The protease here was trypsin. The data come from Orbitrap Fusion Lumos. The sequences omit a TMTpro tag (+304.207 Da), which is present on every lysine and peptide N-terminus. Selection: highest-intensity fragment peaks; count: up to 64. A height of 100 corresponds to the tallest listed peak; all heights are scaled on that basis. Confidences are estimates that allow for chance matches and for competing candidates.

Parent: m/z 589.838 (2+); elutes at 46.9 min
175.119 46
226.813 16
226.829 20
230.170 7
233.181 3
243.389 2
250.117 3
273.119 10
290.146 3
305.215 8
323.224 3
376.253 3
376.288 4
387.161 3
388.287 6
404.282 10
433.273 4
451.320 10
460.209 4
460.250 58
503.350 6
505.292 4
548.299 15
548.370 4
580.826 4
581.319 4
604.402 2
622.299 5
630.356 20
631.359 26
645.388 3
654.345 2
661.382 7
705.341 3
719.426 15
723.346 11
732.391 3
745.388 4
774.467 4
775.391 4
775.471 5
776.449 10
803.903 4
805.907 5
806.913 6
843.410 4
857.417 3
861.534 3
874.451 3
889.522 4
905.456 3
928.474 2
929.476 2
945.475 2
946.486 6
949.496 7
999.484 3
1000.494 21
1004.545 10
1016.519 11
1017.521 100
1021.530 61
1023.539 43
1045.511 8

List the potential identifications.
{"VVTDGIDR": "99%"}

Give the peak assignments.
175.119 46 y1
226.813 16 ?
226.829 20 ?
230.170 7 ?
233.181 3 ?
243.389 2 ?
250.117 3 ?
273.119 10 y2-NH3
290.146 3 y2
305.215 8 intact tag
323.224 3 ?
376.253 3 ?
376.288 4 a1
387.161 3 ?
388.287 6 ?
404.282 10 b1
433.273 4 ?
451.320 10 ?
460.209 4 ?
460.250 58 y4
503.350 6 b2
505.292 4 ?
548.299 15 ?
548.370 4 ?
580.826 4 precursor-H2O++
581.319 4 precursor-NH3++
604.402 2 b3
622.299 5 ?
630.356 20 ?
631.359 26 ?
645.388 3 ?
654.345 2 ?
661.382 7 ?
705.341 3 ?
719.426 15 b4
723.346 11 ?
732.391 3 ?
745.388 4 ?
774.467 4 ?
775.391 4 y7
775.471 5 ?
776.449 10 b5
803.903 4 ?
805.907 5 ?
806.913 6 ?
843.410 4 ?
857.417 3 ?
861.534 3 a6
874.451 3 ?
889.522 4 b6
905.456 3 ?
928.474 2 ?
929.476 2 ?
945.475 2 ?
946.486 6 ?
949.496 7 ?
999.484 3 ?
1000.494 21 ?
1004.545 10 b7
1016.519 11 ?
1017.521 100 ?
1021.530 61 ?
1023.539 43 ?
1045.511 8 ?